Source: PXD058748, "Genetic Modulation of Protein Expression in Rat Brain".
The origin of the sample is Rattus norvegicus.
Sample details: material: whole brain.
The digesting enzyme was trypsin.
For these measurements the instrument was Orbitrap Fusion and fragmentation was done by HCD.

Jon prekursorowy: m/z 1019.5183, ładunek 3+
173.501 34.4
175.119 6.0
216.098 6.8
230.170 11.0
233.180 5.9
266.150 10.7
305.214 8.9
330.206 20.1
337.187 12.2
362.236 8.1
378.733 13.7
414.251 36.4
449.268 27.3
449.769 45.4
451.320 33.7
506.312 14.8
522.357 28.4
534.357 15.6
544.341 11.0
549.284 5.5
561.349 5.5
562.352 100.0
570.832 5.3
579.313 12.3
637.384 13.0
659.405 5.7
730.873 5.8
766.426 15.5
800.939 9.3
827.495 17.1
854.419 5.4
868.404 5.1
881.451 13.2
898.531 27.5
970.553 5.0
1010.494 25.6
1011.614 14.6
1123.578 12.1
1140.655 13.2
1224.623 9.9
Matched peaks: 451.320 (y1), 522.357 (y2), 637.384 (y3), 766.426 (y4), 881.451 (y5), 1010.494 (y6), 1123.578 (y7), 1224.623 (y8), 362.236 (b1), 449.268 (b2), 562.352 (b3), 659.405 (b4), 827.495 (b6), 898.531 (b7), 1011.614 (b8), 1140.655 (b9), 544.341 (b3-H2O), 534.357 (a3), 216.098 (int. TN), 266.150 (int. PPA), 337.187 (int. PPAA), 579.313 (int. PPAALE), 305.214 (whole tag)
Likeliest peptide: (+304.21)-GSLPPAALESSDSTNTTIEDEDAK(+304.21), probability 0.99
Chemical formula: C116[13C]14H212N28[15N]4O51 | Precursor error: +0.0 ppm | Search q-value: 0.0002 | From protein: calcium/calmodulin-dependent protein kinase (Camk2b, A0A8I5ZX82) | Organism: Rattus norvegicus | Residues whose order the peaks leave open: P5-A6, S10-T16